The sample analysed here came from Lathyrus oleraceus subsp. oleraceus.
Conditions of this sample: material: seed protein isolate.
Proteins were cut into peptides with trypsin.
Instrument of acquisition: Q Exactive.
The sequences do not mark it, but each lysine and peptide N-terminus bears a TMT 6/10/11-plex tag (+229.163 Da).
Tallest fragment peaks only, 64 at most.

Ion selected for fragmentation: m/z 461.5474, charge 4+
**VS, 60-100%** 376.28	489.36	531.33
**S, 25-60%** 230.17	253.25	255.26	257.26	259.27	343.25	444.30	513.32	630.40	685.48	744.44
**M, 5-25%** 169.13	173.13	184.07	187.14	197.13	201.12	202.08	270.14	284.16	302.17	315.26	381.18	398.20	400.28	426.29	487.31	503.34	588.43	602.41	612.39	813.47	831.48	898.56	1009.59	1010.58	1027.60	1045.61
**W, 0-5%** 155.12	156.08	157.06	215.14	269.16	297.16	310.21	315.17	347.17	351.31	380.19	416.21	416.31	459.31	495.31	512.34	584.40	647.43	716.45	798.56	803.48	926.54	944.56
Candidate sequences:
1) ITSVNSLTLPVLK (high)
Mods: only the fixed ones
Molecular formula: C79[13C]8H153N17[15N]2O23
Theoretical neutral mass: 1842.1596 Da
Explained intensity: 76%
Bond coverage: 12 of 12
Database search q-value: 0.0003
Neutral mass: 1842.160 Da
Order taken from the database: none
Assigned peaks:
169.13 → internal PV-CO
173.13 → internal SL-CO
184.07 → internal NS-H2O
187.14 → internal LT-CO
197.13 → internal PV
201.12 → internal SL
202.08 → internal NS
215.14 → internal LT
230.17 → cleaved tag
284.16 → internal SLT-H2O
297.16 → internal NSL-H2O
302.17 → internal SLT
310.21 → internal LPV
315.17 → internal NSL
315.26 → a1
343.25 → b1
376.28 → y1
416.21 → internal NSLT
416.31 → a2
426.29 → b2-H2O
444.30 → b2
489.36 → y2
503.34 → a3
513.32 → b3-H2O
531.33 → b3
588.43 → y3
602.41 → a4
612.39 → b4-H2O
630.40 → b4
685.48 → y4
716.45 → a5
744.44 → b5
798.56 → y5
803.48 → a6
813.47 → b6-H2O
831.48 → b6
926.54 → b7-H2O
944.56 → b7
1027.60 → b8-H2O
1045.61 → b8